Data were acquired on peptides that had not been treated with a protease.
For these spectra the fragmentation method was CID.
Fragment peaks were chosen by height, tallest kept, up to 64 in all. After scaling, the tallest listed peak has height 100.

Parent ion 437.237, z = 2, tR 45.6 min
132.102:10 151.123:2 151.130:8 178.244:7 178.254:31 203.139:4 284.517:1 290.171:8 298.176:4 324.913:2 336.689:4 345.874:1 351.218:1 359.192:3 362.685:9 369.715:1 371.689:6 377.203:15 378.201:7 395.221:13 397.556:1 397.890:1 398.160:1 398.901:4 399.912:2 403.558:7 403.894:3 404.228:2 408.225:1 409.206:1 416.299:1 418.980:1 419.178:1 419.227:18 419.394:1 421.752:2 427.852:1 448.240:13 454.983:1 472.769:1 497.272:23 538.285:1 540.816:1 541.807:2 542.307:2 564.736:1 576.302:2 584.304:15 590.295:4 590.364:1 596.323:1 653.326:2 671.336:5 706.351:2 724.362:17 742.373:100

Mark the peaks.
132.102 y1+
203.139 y2+
290.171 y3+
298.176 b3+
359.192 y4-H2O+
377.203 y4+
408.225 b4-H2O+
409.206 b4-NH3+
448.240 y5+
497.272 b5+
576.302 y6+
584.304 b6+
653.326 b7-H2O+
671.336 b7+
724.362 b8-H2O+
742.373 b8+

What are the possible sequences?
SPLQASSAL 99%